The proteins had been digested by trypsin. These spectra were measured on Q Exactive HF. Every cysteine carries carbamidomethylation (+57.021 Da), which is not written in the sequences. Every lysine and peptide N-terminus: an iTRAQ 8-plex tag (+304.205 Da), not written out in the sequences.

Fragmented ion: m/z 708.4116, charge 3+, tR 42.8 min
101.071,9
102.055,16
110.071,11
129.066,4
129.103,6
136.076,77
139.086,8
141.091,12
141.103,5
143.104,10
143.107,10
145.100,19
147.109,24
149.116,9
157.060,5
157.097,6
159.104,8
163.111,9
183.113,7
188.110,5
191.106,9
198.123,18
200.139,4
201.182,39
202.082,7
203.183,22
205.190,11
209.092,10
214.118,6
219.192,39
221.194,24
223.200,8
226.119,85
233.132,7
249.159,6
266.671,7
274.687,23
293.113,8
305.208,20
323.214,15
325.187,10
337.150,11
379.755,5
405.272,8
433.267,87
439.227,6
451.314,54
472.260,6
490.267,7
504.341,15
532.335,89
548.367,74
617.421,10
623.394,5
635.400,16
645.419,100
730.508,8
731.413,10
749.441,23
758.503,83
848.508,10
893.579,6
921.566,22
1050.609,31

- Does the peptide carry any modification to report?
  Negative.

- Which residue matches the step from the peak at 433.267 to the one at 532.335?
  With a residue mass of 99.068, valine (V) matches the gap of 99.068.

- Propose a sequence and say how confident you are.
    QVLLYEPQVNSPK: 99%

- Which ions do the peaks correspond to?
  101.071 is Q immonium, 102.055 is E immonium, 136.076 is Y immonium, 198.123 is internal PQ-CO, 202.082 is internal NS, 214.118 is internal VN, 226.119 is internal PQ, 274.687 is y2++, 293.113 is internal YE, 305.208 is cleaved tag, 325.187 is internal PQV, 405.272 is a1, 433.267 is b1, 439.227 is internal PQVN, 451.314 is y1, 504.341 is a2, 532.335 is b2, 548.367 is y2, 617.421 is a3, 635.400 is y3, 645.419 is b3, 730.508 is a4, 749.441 is y4, 758.503 is b4, 848.508 is y5, 921.566 is b5, 1050.609 is b6